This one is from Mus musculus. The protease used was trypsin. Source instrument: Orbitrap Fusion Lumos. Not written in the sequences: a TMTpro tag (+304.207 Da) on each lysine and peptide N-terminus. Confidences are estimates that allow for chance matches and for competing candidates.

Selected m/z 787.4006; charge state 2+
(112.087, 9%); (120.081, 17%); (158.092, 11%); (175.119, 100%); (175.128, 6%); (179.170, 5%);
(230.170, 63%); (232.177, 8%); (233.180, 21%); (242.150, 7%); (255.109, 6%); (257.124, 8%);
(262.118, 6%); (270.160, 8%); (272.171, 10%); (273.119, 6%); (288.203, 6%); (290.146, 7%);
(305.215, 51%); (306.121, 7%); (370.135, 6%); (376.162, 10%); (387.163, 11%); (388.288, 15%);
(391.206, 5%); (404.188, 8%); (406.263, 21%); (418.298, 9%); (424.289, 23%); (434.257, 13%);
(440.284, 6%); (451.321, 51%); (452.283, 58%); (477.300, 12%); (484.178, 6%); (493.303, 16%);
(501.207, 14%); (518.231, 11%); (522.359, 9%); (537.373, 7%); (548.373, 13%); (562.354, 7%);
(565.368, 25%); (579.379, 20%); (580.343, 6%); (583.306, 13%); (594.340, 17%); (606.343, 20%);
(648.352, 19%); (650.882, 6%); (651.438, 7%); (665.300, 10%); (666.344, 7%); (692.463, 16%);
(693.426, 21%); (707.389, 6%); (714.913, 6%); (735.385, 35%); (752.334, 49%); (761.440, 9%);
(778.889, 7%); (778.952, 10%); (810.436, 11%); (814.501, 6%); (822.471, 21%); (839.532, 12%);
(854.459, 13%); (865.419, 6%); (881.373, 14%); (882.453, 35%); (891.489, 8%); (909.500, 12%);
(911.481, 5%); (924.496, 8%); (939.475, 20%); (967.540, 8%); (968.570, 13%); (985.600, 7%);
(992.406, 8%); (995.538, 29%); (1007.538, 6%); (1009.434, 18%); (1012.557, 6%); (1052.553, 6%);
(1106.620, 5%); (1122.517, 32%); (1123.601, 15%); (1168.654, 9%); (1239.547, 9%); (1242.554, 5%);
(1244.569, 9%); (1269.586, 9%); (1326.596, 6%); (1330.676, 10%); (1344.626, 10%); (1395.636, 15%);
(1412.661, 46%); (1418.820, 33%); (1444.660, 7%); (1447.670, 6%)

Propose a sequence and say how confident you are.
  FLQESFNNDR (prob. 99%)

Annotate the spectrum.
112.09 = R-NH3 immonium | 120.08 = F immonium | 158.09 = y1-NH3 | 175.12 = y1 | 273.12 = y2-NH3 | 290.15 = y2 | 305.22 = whole tag | 376.16 = int FNN | 387.16 = y3-NH3 | 404.19 = y3 | 424.29 = a1 | 452.28 = b1 | 501.21 = y4-NH3 | 518.23 = y4 | 537.37 = a2 | 565.37 = b2 | 665.30 = y5 | 693.43 = b3 | 752.33 = y6 | 778.89 = precursor-NH3^2 | 822.47 = b4 | 881.37 = y7 | 891.49 = b5-H2O | 909.50 = b5 | 992.41 = y8-NH3 | 1009.43 = y8 | 1122.52 = y9

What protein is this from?
Cullin-3 (Cul3, Q9JLV5), residues 355 to 364 (shared; other genes: 1).

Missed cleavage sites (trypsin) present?
None present.

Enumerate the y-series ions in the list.
y1, y2, y3, y4, y5, y6, y7, y8 and y9.